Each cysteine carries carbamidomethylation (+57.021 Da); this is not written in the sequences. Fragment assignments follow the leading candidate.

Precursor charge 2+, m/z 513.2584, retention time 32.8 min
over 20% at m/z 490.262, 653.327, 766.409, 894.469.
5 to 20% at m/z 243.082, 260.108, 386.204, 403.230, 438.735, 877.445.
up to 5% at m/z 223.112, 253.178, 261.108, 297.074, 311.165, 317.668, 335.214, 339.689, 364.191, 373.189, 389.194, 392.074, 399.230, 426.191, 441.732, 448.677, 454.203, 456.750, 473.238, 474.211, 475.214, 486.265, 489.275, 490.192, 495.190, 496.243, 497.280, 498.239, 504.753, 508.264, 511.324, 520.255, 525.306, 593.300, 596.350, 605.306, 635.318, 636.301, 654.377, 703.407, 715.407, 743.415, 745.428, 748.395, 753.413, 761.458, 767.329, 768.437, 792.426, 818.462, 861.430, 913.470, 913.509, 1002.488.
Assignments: y3 +VER at 403.230; y4 +S at 490.262; y5 +Y at 653.327; y6 +L at 766.409; y7 +Q at 894.469; b2 +MQ at 260.108; b3 +L at 373.189; y3-NH3 at 386.204; y4-NH3 at 473.238; y5-H2O at 635.318; y5-NH3 at 636.301; y6-H2O at 748.395; y7-NH3 at 877.445; y7-H2O++ at 438.735; b2-NH3 at 243.082
Candidates, best first:
1) MQLYSVER, 99%
Elemental formula: C44H72N12O14S
Calculated monoisotopic mass: 1024.5012 Da
Intensity explained: 75%
Observed mass: 1024.502 Da
Residues the ladder does not order: V6-R8

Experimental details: Sampled organism(s): Adineta vaga. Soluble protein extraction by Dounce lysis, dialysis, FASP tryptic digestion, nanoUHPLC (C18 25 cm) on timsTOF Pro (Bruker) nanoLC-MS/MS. Experimental condition: material: whole animal soluble protein extract. The proteins had been digested by trypsin. Recorded on timsTOF Pro.